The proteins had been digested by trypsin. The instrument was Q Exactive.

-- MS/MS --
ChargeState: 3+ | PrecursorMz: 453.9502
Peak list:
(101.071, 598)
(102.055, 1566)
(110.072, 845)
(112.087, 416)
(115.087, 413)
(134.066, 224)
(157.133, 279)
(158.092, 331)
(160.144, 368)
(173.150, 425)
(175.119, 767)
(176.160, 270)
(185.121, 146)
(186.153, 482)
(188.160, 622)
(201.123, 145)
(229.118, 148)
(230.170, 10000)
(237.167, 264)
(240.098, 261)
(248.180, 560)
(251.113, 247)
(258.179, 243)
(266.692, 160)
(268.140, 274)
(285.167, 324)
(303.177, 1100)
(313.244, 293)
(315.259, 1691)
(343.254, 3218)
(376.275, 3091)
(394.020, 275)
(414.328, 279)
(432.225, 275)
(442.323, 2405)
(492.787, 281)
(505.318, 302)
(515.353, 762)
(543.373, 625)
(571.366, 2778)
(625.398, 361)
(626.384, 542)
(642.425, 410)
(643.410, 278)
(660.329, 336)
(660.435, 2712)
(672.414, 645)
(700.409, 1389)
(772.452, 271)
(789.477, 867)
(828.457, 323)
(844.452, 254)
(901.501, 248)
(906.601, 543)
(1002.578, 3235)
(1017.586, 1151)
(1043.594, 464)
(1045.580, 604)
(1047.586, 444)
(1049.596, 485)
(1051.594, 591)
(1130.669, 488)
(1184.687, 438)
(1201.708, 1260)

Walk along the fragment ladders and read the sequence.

The precursor sits at m/z 453.9502 with charge 3+, so the neutral mass is 1358.829 Da.

The y series is read from the C-terminus and starts from water plus a proton (19.018):
y1 376.275: +357.257 = K(+229.16)
y3 660.435: +284.160 = tentatively Q + R, order unknown
y4 789.477: +129.042 = E
y6 1017.586: +228.109 = tentatively D + L/I, or E + V, or M + P, order unknown
Remaining mass between the last y ion and MH+: 342.25 = L/I with the terminal +229.16

b ladder, starting at 1.007 for a proton, read from the N-terminus:
b1 343.254: +342.247 = L/I with the terminal +229.16
b2 442.323: +99.069 = V
b3 571.366: +129.043 = E
b4 700.409: +129.043 = E
Subtract the last b ion from the whole peptide (MH+, less water): 641.42 = a gap of unknown composition

Result: [TMT6plex]-LVEE[gap 284.160]K[TMT6plex], incomplete where a mass is shown. Read L as L or I.

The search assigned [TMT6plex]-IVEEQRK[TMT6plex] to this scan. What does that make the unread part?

QR accounts for the 284.160 gap (calc. 284.160).
Peptide mass: 1358.829 Da (calculated).

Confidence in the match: 98%
Marked peaks: 230.170 is whole tag, 343.254 is b1, 376.275 is y1, 571.366 is b3, 660.435 is y3, 442.323 is b2, 315.259 is a1, 102.055 is immonium E, 700.409 is b4, 1017.586 is y6, 789.477 is y4, 515.353 is y2-NH3, 672.414 is a4, 543.373 is a3, 101.071 is immonium Q, 112.087 is immonium R-NH3, 642.425 is y3-H2O, 285.167 is QR internal, 492.787 is b6^2, 414.328 is a2, 643.410 is y3-NH3, 772.452 is y4-NH3, 901.501 is y5-NH3, 258.179 is y2-NH3^2, 266.692 is y2^2, 229.118 is VE internal, 201.123 is VE-CO internal